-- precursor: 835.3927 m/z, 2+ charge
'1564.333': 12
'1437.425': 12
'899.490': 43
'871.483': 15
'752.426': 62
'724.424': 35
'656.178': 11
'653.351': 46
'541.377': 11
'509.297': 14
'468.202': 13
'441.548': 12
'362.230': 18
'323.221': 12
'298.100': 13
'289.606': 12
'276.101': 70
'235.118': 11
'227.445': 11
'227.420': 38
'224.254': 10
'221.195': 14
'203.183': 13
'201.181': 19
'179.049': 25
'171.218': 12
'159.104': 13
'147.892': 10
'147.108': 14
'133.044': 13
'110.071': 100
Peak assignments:
m/z 110.07: imm(H)
m/z 133.04: imm(C(cam))
m/z 179.05: y1
m/z 235.12: internal-HP
m/z 276.10: y2
m/z 362.23: b1
m/z 509.30: b2
m/z 653.35: b4
m/z 724.42: a5
m/z 752.43: b5
m/z 899.49: b6
Putative peptide: [iTRAQ8plex]-GFSGVFPTC[Carbamidomethyl]HPC[Carbamidomethyl]
Posterior probability: 0.99
Also possible: nothing close
Modifications: an iTRAQ 8-plex tag on the N-terminus, carbamidomethylation on C9 and carbamidomethylation on C12; Molecular formula: C67[13C]7H108N19[15N]O20S2; Calculated mass: 1668.7695 Da; Precursor mass error: +0.8 ppm; Matched intensity: 61%; Bond coverage: 7 of 11; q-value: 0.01; Precursor neutral mass: 1668.771 Da

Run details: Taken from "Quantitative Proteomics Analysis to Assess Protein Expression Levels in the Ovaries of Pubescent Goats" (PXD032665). Source organism: Capra hircus. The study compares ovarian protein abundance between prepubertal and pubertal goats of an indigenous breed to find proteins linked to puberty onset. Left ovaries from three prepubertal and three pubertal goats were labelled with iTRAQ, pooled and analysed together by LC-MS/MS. Conditions of this sample: strain: Anhui white goat; material: ovary; itraq mix: prepubertal and pubertal ovaries. Protease: trypsin. Measurements were performed with Q Exactive HF as the instrument.